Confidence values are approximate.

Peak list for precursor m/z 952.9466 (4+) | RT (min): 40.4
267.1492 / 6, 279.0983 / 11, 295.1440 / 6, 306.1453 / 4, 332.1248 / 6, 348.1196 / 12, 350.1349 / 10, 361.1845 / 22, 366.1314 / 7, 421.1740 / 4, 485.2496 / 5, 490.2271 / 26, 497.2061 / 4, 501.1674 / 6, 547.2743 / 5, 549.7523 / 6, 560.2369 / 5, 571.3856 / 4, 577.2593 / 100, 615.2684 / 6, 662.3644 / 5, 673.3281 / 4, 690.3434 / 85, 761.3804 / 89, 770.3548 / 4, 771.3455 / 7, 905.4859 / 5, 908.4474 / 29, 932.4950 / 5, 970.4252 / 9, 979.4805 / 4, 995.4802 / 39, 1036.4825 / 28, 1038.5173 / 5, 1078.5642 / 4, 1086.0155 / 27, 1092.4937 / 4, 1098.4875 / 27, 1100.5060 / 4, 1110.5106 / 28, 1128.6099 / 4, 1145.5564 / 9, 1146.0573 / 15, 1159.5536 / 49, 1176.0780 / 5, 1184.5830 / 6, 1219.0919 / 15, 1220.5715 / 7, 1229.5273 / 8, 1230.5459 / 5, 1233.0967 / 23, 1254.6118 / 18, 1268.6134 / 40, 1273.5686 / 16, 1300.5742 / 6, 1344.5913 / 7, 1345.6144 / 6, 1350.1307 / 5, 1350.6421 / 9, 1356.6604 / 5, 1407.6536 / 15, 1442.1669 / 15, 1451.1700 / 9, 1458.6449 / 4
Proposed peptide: [-17.0265]-QMEEIRAEQMASATAGLRDVFFAYDSFAISEEGR
Match confidence: confident
Formula: C165H250N44O56S2
Share of listed intensity explained: 86%
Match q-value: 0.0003
From protein: Peptidoglycan-associated protein (pal, A0A0K2GHI3)
Location: 121-154
Organism: Nitrospira moscoviensis
Order not shown by the fragments: Q1-E4, I5-R6, A7-E8, S12-A13, T14-D19, E32-R34
Assigned peaks:
y3 361.1845
y4 490.2271
y5 577.2593
y6 690.3434
y7 761.3804
y8 908.4474
y9 995.4802
y10 1110.5106
y11 1273.5686
y12 1344.5913
y21 2+ 1176.0780
b4 501.1674
b6 770.3548
b8 970.4252
b9 1098.4875
b9 2+ 549.7523
b10 1229.5273
b10 2+ 615.2684
b11 1300.5742
b13 1458.6449
b19 2+ 1036.4825
b20 2+ 1086.0155
b21 2+ 1159.5536
b22 2+ 1233.0967
b23 2+ 1268.6134
b24 2+ 1350.1307
b25 2+ 1407.6536
b26 2+ 1451.1700
y5-NH3 560.2369
y6-NH3 673.3281
y10-H2O 1092.4937
b14-H2O 2+ 771.3455
b26-H2O 2+ 1442.1669
internal FF-CO 267.1492
internal YD 279.0983
internal FF 295.1440
internal SFA 306.1453
internal YDS-H2O 348.1196
internal AYD 350.1349
internal YDS 366.1314
internal DSFA 421.1740
internal RAEQ 485.2496
internal FAYD 497.2061
b24 2+ 13C 1350.6421

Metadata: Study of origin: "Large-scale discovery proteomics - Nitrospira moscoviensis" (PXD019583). Origin (species): Nitrospira moscoviensis. Sample conditions: strain: M-1; genome: NZ_CP011801.1; material: cells; medium: NOB mineral salts medium with nitrite; setting: membrane bioreactor, steady state; extract: membrane protein fraction (DDM solubilised). Enzyme: trypsin. Mass spectrometer: Q Exactive.